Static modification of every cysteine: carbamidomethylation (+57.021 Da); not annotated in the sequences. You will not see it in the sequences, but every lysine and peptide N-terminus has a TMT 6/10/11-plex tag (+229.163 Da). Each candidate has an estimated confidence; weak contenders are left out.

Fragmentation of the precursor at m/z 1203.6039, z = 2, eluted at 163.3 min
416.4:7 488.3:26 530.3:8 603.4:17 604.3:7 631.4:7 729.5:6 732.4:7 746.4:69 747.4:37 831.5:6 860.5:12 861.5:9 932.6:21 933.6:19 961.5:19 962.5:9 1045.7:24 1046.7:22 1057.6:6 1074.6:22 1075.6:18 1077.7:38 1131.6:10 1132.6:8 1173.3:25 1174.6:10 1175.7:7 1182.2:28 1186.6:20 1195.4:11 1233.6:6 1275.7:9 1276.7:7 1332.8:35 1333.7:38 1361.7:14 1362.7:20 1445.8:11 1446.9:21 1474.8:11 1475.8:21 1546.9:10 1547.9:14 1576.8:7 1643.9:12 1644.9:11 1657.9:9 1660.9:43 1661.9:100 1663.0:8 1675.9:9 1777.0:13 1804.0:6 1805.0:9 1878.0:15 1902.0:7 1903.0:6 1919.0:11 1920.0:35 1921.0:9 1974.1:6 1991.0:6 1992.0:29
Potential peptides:
- WNTDNTLGTEITVEDQ(+0.98)LAR: probable
Formula: C100[13C]4H165N26[15N]O38
Calculated monoisotopic mass: 2405.1913 Da
Precursor error: +0.8 ppm
Matched intensity: 59%
Cleavages seen: 15 of 18
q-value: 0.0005
Source protein: Non-selective voltage-gated ion channel VDAC1 (VDAC1, P21796)
Residues: 75-93
Peak annotations: 416.4 b1; 488.3 y4; 530.3 b2; 603.4 y5; 604.3 y5+i; 631.4 b3; 729.5 b4-17; 732.4 y6; 746.4 b4; 747.4 b4+i; 831.5 y7; 860.5 b5; 932.6 y8; 961.5 b6; 962.5 b6+i; 1045.7 y9; 1057.6 b7-17; 1074.6 b7; 1075.6 b7+i; 1131.6 b8; 1132.6 b8+i; 1174.6 y10; 1175.7 y10+i; 1275.7 y11; 1276.7 y11+i; 1332.8 y12; 1333.7 a10; 1361.7 b10; 1445.8 y13; 1446.9 a11; 1474.8 b11; 1546.9 y14; 1547.9 a12; 1643.9 y15-17; 1644.9 y15-17+i; 1657.9 b13-17; 1660.9 y15; 1804.0 b14; 1902.0 b15-17; 1903.0 b15-17+i; 1919.0 b15; 1974.1 y18-17; 1991.0 y18

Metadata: This sample is of Homo sapiens origin. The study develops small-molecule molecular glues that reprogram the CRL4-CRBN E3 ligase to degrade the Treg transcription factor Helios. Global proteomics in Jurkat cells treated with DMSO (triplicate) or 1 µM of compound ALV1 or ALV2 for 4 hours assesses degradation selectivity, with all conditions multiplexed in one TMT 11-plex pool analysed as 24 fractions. Urea lysis, reduction/alkylation, methanol/chloroform precipitation, LysC/trypsin digestion, TMT 11-plex labelling, high-pH reversed-phase fractionation into 24 pooled fractions; nanoLC 190 min gradient on Orbitrap Fusion Lumos. Protease for the digest: trypsin. The spectra come from Orbitrap Fusion Lumos, and fragmentation was by CID. Fragment masses are of low resolution, good to about 0.5 m/z.